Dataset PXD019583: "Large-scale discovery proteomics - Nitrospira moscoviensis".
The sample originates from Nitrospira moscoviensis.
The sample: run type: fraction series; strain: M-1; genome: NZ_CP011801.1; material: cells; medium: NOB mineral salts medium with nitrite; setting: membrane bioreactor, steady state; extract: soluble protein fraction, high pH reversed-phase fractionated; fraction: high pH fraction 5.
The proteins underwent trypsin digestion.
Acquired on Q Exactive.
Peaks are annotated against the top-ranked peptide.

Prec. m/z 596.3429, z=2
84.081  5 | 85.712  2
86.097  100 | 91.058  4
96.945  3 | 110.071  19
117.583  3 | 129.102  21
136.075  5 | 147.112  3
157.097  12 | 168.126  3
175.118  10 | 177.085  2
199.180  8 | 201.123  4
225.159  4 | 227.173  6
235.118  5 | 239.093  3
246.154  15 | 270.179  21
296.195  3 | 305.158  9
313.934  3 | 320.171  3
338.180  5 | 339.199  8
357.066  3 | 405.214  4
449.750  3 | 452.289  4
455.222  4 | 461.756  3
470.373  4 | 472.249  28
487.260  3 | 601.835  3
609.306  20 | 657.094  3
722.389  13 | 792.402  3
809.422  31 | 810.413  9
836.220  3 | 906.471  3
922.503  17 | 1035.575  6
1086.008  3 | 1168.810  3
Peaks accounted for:
- y1, 175.12
- y2, 246.15
- y4, 472.25
- y5, 609.31
- y5^2, 305.16
- y6, 722.39
- y7, 809.42
- y7^2, 405.21
- y8, 922.50
- y8^2, 461.76
- b2, 157.10
- b3, 270.18
- y4-17, 455.22
- y7-17, 792.40
- a2, 129.10
- int(IL-28), 199.18
- int(LS), 201.12
- int(IL), 227.17
- int(HP), 235.12
- int(SIH-18), 320.17
- int(SIH), 338.18
- imm(L/I), 86.10
- imm(H), 110.07
Proposed sequence: GVILSIHPEAR, firm
Calculated mass: 1190.6772 Da
Share of listed intensity explained: 78%
Backbone bonds with an ion: 8 of 10
Species: Nitrospira moscoviensis
Stretches of unproven order: G1-V2, P8-E9